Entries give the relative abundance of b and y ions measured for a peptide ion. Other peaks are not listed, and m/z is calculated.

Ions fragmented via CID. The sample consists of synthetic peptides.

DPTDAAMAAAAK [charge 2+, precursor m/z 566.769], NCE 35
213.087		16.1 (b2)
218.150		9.7 (y2)
289.187		22.6 (y3)
314.135		25.8 (b3)
352.692		6.5 (y8++)
360.224		25.8 (y4)
410.205		6.5 (y9++)
429.162		45.2 (b4)
431.261		45.2 (y5)
460.729		54.8 (y10++)
500.199		100.0 (b5)
509.255		90.3 (y11++)
562.302		9.7 (y6)
633.339		100.0 (y7)
702.276		25.8 (b7)
704.376		87.1 (y8)
773.313		41.9 (b8)
819.403		80.7 (y9)
844.351		19.4 (b9)
915.388		19.4 (b10)
920.451		45.2 (y10)
986.425		12.9 (b11)

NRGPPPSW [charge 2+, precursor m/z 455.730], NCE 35
205.097		50.0 (y1)
213.116		2.0 (b4++)
261.643		14.0 (b5++)
271.151		23.0 (b2)
292.129		5.0 (y2)
310.169		40.0 (b6++)
328.173		32.0 (b3)
353.685		21.0 (b7++)
389.182		23.0 (y3)
398.709		2.0 (y7++)
425.226		27.0 (b4)
486.235		21.0 (y4)
522.278		24.0 (b5)
583.287		26.0 (y5)
619.331		5.0 (b6)
640.309		26.0 (y6)
706.363		100.0 (b7)
796.410		1.0 (y7)

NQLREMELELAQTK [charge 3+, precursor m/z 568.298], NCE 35
243.109		15.9 (b2)
248.160		10.2 (y2)
280.674		2.3 (y5++)
321.172		2.3 (b5++)
345.195		3.4 (y6++)
356.193		4.5 (b3)
376.219		13.6 (y3)
386.692		4.5 (b6++)
401.737		11.4 (y7++)
447.256		44.3 (y4)
451.213		23.9 (b7++)
466.258		8.0 (y8++)
507.755		37.5 (b8++)
512.294		8.0 (b4)
531.779		17.0 (y9++)
560.340		100.0 (y5)
572.277		10.2 (b9++)
628.819		29.5 (b10++)
641.337		9.1 (b5)
664.337		29.5 (b11++)
674.350		12.5 (y11++)
689.383		29.5 (y6)
728.367		15.9 (b12++)
730.893		70.5 (y12++)
772.377		5.7 (b6)
778.891		19.3 (b13++)
794.922		18.2 (y13++)
802.467		14.8 (y7)
901.420		17.0 (b7)
931.509		4.5 (y8)
1014.504		3.4 (b8)
1143.546		4.5 (b9)

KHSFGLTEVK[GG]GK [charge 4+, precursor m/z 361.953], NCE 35
147.113		2.0 (y1)
186.433		4.0 (b5+++)
204.134		27.0 (y2)
223.640		5.0 (y3++)
250.634		3.0 (b4++)
259.148		1.0 (y6+++)
266.161		1.0 (b2)
273.174		9.0 (y4++)
279.145		1.0 (b5++)
333.847		9.0 (b9+++)
335.687		9.0 (b6++)
353.193		24.0 (b3)
386.211		12.0 (b7++)
388.219		8.0 (y6++)
393.884		2.0 (y10+++)
414.559		47.0 (b10+++)
433.567		6.0 (b11+++)
439.570		1.0 (y11+++)
444.761		69.0 (y7++)
446.272		52.0 (y3)
450.732		100.0 (b8++)
473.272		4.0 (y8++)
500.262		14.0 (b4)
545.341		9.0 (y4)
546.806		3.0 (y9++)
670.367		2.0 (b6)

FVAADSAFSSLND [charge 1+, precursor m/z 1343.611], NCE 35
448.204		1.1 (y4)
504.245		6.8 (b5)
535.236		6.8 (y5)
591.277		4.5 (b6)
662.314		21.6 (b7)
682.304		38.6 (y6)
753.341		10.2 (y7)
809.383		44.3 (b8)
840.373		17.0 (y8)
896.415		39.8 (b9)
955.400		4.5 (y9)
983.447		35.2 (b10)
1026.438		20.5 (y10)
1096.531		75.0 (b11)
1097.475		54.5 (y11)
1210.574		100.0 (b12)

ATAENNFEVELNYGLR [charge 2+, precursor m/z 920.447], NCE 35
288.203		3.0 (y2)
345.224		12.0 (y3)
373.172		3.0 (b4)
482.267		2.0 (y8++)
487.215		2.0 (b5)
508.288		24.0 (y4)
601.258		4.0 (b6)
622.331		45.0 (y5)
677.344		3.0 (y11++)
734.365		3.0 (y12++)
735.415		43.0 (y6)
748.326		13.0 (b7)
798.886		12.0 (y13++)
834.405		11.0 (y14++)
864.457		100.0 (y7)
877.369		19.0 (b8)
884.929		18.0 (y15++)
963.526		53.0 (y8)
976.437		25.0 (b9)
1092.568		48.0 (y9)
1105.480		12.0 (b10)
1218.564		21.0 (b11)
1239.637		20.0 (y10)
1332.607		9.0 (b12)
1353.680		8.0 (y11)
1467.723		12.0 (y12)
1495.670		12.0 (b13)
1552.691		1.0 (b14)
1665.776		5.0 (b15)

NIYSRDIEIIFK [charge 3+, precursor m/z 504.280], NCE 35
228.134		6.0 (b2)
496.246		1.0 (b8++)
520.349		1.0 (y4)
560.822		4.0 (y9++)
642.353		100.0 (y10++)
649.392		3.0 (y5)
698.895		1.0 (y11++)

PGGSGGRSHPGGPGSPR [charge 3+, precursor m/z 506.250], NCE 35
155.081		3.0 (b2)
212.103		4.0 (b3)
257.143		3.0 (y5++)
272.172		2.0 (y2)
285.653		2.0 (y6++)
299.135		1.0 (b4)
362.690		100.0 (y8++)
397.189		16.0 (b9++)
416.225		3.0 (y4)
445.715		4.0 (b10++)
474.736		15.0 (y10++)
513.278		11.0 (y5)
570.299		17.0 (y6)
581.297		2.0 (y12++)
609.808		10.0 (y13++)
623.290		1.0 (b15++)
627.321		18.0 (y7)
653.324		5.0 (y14++)
681.835		22.0 (y15++)
710.345		48.0 (y16++)
724.374		15.0 (y8)
793.370		58.0 (b9)

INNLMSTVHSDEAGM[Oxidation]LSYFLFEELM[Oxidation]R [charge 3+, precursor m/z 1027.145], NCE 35
322.154		9.0 (y2)
342.177		7.5 (b3)
347.165		3.0 (y5++)
420.700		3.0 (y6++)
435.238		11.9 (y3)
455.261		6.0 (b4)
477.242		3.0 (y7++)
549.274		6.0 (b10++)
550.776		1.5 (y8++)
564.281		32.8 (y4)
586.302		6.0 (b5)
606.788		7.5 (b11++)
632.308		11.9 (y9++)
671.309		9.0 (b12++)
673.334		3.0 (b6)
693.324		50.7 (y5)
732.366		7.5 (y11++)
735.338		6.0 (b14++)
774.381		13.4 (b7)
805.883		17.9 (y12++)
808.856		28.4 (b15++)
834.394		22.4 (y13++)
840.392		100.0 (y6)
865.398		41.8 (b16++)
869.913		14.9 (y14++)
873.450		13.4 (b8)
908.914		37.3 (b17++)
934.434		38.8 (y15++)
953.476		97.0 (y7)
990.445		65.7 (b18++)
991.947		25.4 (y16++)
1010.509		34.3 (b9)
1035.463		6.0 (y17++)
1063.980		52.2 (b19++)
1097.541		16.4 (b10)
1100.544		82.1 (y8)
1103.993		37.3 (y18++)
1120.522		71.6 (b20++)
1153.527		14.9 (y19++)
1194.056		19.4 (b21++)
1204.051		11.9 (y20++)
1212.568		14.9 (b11)
1247.567		28.4 (y21++)
1258.577		38.8 (b22++)
1263.608		44.8 (y9)
1313.087		49.2 (y22++)
1323.099		11.9 (b23++)
1341.610		19.4 (b12)
1350.640		46.3 (y10)
1369.629		13.4 (y23++)
1379.641		40.3 (b24++)
1412.647		13.4 (b13)
1426.651		13.4 (y24++)
1453.158		20.9 (b25++)
1463.724		17.9 (y11)
1469.669		9.0 (b14)
1483.672		11.9 (y25++)
1610.759		13.4 (y12)
1616.704		10.4 (b15)
1667.781		4.5 (y13)
1729.788		3.0 (b16)
1816.820		1.5 (b17)
1979.884		1.5 (b18)

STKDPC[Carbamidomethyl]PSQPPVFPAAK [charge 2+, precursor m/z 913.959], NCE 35
317.182		2.0 (b3)
386.240		19.0 (y4)
432.209		29.0 (b4)
501.221		3.0 (b9++)
529.262		2.0 (b5)
533.308		11.0 (y5)
569.816		5.0 (y11++)
649.832		2.0 (y12++)
689.292		13.0 (b6)
698.358		23.0 (y13++)
729.429		7.0 (y7)
755.872		5.0 (y14++)
769.869		1.0 (b14++)
786.345		3.0 (b7)
805.388		1.0 (b15++)
819.919		23.0 (y15++)
826.482		100.0 (y8)
840.906		12.0 (b16++)
870.443		3.0 (y16++)
873.377		4.0 (b8)
954.541		3.0 (y9)
1001.436		56.0 (b9)
1041.573		4.0 (y10)
1098.488		3.0 (b10)
1138.625		51.0 (y11)
1294.610		18.0 (b12)
1298.656		5.0 (y12)
1395.709		86.0 (y13)
1441.678		32.0 (b13)
1510.736		15.0 (y14)
1609.768		2.0 (b15)
1680.805		3.0 (b16)

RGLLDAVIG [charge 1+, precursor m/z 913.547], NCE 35
440.298		8.0 (b4)
555.325		100.0 (b5)
626.362		4.0 (b6)
725.430		11.0 (b7)
757.445		2.0 (y8)
838.515		23.0 (b8)

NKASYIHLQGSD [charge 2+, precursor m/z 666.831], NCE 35
221.077		1.0 (y2)
243.145		18.0 (b2)
278.098		3.0 (y3)
314.182		19.0 (b3)
401.214		12.0 (b4)
406.157		17.0 (y4)
407.714		3.0 (b7++)
464.256		5.0 (b8++)
466.727		1.0 (y8++)
519.241		38.0 (y5)
528.285		76.0 (b9++)
556.796		29.0 (b10++)
564.278		29.0 (b5)
600.312		67.0 (b11++)
609.809		38.0 (y11++)
656.300		85.0 (y6)
677.362		41.0 (b6)
769.384		46.0 (y7)
814.421		43.0 (b7)
927.505		53.0 (b8)
932.447		30.0 (y8)
1019.479		70.0 (y9)
1055.563		14.0 (b9)
1090.516		100.0 (y10)
1112.585		2.0 (b10)

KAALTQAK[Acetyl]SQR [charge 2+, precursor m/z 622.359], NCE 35
271.176		2.0 (b3)
303.178		2.0 (y2)
307.187		2.0 (b6++)
342.706		3.0 (b7++)
384.261		3.0 (b4)
390.210		5.0 (y3)
427.758		2.0 (b8++)
430.733		1.0 (y7++)
471.274		1.0 (b9++)
485.308		3.0 (b5)
522.793		3.0 (y9++)
535.304		7.0 (b10++)
558.312		11.0 (y10++)
560.315		5.0 (y4)
613.367		100.0 (b6)
631.352		11.0 (y5)
684.404		2.0 (b7)
759.411		12.0 (y6)
854.509		5.0 (b8)
860.458		12.0 (y7)
941.541		1.0 (b9)
973.543		5.0 (y8)
1044.580		5.0 (y9)
1069.600		2.0 (b10)
1115.617		9.0 (y10)